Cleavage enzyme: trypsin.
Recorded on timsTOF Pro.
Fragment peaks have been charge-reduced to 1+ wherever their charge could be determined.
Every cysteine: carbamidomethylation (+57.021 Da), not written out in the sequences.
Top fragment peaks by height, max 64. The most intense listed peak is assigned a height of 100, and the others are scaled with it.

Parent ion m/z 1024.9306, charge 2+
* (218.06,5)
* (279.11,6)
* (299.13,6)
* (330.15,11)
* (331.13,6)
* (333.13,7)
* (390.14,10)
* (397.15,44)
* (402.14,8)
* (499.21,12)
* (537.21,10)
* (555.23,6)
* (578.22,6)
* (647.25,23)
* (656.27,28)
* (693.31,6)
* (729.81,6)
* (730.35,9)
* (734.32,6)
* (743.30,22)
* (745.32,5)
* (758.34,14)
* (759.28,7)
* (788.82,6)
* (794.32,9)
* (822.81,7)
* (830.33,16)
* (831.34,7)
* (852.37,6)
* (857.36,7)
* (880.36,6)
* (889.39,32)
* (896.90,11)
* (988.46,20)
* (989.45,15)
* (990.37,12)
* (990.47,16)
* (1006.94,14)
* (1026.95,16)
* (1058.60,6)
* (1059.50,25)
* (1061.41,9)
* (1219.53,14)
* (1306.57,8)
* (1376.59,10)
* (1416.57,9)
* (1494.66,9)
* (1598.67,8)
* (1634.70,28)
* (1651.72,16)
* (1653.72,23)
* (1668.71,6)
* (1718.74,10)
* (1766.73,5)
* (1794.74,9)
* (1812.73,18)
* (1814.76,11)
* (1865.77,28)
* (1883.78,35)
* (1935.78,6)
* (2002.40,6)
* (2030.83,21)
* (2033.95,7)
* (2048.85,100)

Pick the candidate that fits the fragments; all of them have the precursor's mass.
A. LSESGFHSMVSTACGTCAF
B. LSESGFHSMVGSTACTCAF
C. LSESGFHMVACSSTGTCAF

The answer is C.

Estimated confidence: secure
Explained peaks: 2048.85 -> precursor | 397.15 -> y3 | 1883.78 -> b18 | 889.39 -> b8 | 1634.70 -> b16-H2O | 656.27 -> y6 | 1865.77 -> b18-H2O | 1059.50 -> b10 | 743.30 -> y7 | 988.46 -> b9 | 1812.73 -> b17 | 830.33 -> y8 | 1219.53 -> b11 | 758.34 -> b7 | 990.37 -> y9 | 537.21 -> y5-H2O | 390.14 -> int(GTCA) | 1494.66 -> b14 | 1061.41 -> y10 | 1794.74 -> b17-H2O | 1306.57 -> b12 | 333.13 -> int(TCA) | 1935.78 -> y18 | 555.23 -> y5